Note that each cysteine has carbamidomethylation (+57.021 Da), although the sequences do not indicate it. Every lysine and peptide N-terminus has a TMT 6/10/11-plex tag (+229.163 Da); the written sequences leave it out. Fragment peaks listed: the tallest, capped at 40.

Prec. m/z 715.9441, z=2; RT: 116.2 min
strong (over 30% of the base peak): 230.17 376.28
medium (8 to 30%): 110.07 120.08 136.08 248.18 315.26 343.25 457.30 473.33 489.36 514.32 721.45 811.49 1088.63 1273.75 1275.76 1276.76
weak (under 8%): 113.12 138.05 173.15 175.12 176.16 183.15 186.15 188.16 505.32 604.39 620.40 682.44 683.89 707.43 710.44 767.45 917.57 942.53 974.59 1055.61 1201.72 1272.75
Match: LNGPVTMLK (99%)
Elemental formula: C59[13C]8H117N13[15N]2O16S | Calculated monoisotopic mass: 1429.8733 Da | Precursor mass error: +0.3 ppm | Share of listed intensity explained: 64% | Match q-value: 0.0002 | Taxon: Mus musculus | Residues the ladder does not order: P4-V5
Fragment matches: 376.28 is y1, 489.36 is y2, 620.40 is y3, 721.45 is y4, 917.57 is y6, 974.59 is y7, 1088.63 is y8, 343.25 is b1, 457.30 is b2, 514.32 is b3, 710.44 is b5, 811.49 is b6, 942.53 is b7, 1055.61 is b8, 315.26 is a1, 682.44 is a5, 707.43 is parent-NH3 2+, 230.17 is cleaved tag

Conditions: This one is from Mus musculus. Lysis in urea, Lys-C/trypsin digestion, TMT10plex labelling, pooled, basic pH reverse-phase fractionation into 18 fractions, nanoLC-MS/MS on Q Exactive Plus, data-dependent acquisition. The sample: material: primary lung fibroblasts; tmt channels: control, hypoosmotic, hyperosmotic, low temperature, high temperature (duplicates) mixed in one run. Digestion of the proteins employed trypsin. MS/MS fragmentation: HCD.